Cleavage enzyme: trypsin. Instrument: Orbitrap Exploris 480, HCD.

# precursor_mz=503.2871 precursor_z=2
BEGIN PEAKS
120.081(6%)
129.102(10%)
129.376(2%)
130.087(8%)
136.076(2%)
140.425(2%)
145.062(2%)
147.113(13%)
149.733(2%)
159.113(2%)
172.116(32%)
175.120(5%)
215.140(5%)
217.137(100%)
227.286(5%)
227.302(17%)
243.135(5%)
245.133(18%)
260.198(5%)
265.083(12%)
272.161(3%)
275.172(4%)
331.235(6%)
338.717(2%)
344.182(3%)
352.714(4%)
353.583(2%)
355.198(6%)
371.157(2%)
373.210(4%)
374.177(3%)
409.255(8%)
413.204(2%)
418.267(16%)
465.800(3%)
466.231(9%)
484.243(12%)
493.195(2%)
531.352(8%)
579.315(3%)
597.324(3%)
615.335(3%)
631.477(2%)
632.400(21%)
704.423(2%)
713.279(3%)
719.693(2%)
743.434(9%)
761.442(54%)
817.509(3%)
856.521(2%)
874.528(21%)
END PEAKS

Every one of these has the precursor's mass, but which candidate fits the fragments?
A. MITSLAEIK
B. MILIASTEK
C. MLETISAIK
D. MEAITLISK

Which one? C, MLETISAIK.

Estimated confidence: confident
Annotated peaks:
147.11 → y1
260.20 → y2
331.24 → y3
418.27 → y4
531.35 → y5
632.40 → y6
761.44 → y7
874.53 → y8
245.13 → b2
374.18 → b3
129.10 → y1-18
130.09 → y1-17
743.43 → y7-18
856.52 → y8-18
217.14 → a2
215.14 → internal TI
243.14 → internal LE
272.16 → internal ISA
344.18 → internal LET
373.21 → internal TISA